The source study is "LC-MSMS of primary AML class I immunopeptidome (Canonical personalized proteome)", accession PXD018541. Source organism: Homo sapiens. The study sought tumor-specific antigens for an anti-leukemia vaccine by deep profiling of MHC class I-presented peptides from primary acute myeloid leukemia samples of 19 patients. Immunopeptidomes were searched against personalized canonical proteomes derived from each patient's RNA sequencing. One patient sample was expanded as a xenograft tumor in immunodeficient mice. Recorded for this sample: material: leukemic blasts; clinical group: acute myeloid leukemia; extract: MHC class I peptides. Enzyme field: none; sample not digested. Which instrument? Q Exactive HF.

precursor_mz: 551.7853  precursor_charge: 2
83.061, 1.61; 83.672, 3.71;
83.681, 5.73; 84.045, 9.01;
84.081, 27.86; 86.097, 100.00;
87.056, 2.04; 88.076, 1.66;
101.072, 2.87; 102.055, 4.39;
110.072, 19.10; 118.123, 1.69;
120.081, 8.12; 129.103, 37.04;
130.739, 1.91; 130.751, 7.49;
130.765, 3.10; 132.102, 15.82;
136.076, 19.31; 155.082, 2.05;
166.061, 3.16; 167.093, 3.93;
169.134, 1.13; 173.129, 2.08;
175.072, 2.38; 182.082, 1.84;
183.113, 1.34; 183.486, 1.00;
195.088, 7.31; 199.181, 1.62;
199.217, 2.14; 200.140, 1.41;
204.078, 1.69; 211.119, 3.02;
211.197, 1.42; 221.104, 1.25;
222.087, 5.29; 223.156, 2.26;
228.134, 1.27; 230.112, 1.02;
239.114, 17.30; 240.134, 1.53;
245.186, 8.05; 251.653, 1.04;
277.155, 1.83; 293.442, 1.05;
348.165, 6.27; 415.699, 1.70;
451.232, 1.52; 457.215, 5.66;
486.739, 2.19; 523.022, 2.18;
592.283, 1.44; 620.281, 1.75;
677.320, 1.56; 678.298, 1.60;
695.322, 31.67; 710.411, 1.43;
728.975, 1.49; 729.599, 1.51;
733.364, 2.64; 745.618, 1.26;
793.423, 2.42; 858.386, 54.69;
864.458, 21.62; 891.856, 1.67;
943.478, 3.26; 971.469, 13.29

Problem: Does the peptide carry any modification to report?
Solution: Negative.

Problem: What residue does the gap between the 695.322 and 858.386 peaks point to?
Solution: A gap of 163.064 fits tyrosine (Y), residue mass 163.063.

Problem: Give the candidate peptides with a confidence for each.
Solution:
1. THARNDYLL | almost certain

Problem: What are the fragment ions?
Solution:
132.102 → y(1)
245.186 → y(2)
793.423 → y(6)
864.458 → y(7)
239.114 → b(2)
695.322 → b(6)
348.165 → b(6)(2+)
858.386 → b(7)
971.469 → b(8)
221.104 → b(2)-H2O
678.298 → b(6)-NH3
211.119 → a(2)
943.478 → a(8)
277.155 → int(YL)
457.215 → int(ARND)
86.097 → imm L/I
87.056 → imm N
110.072 → imm H
136.076 → imm Y

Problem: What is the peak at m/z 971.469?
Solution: Ion: b(8). m/z: 971.469. Corresponds to the first 8 residues (THARNDYL), charge 1+.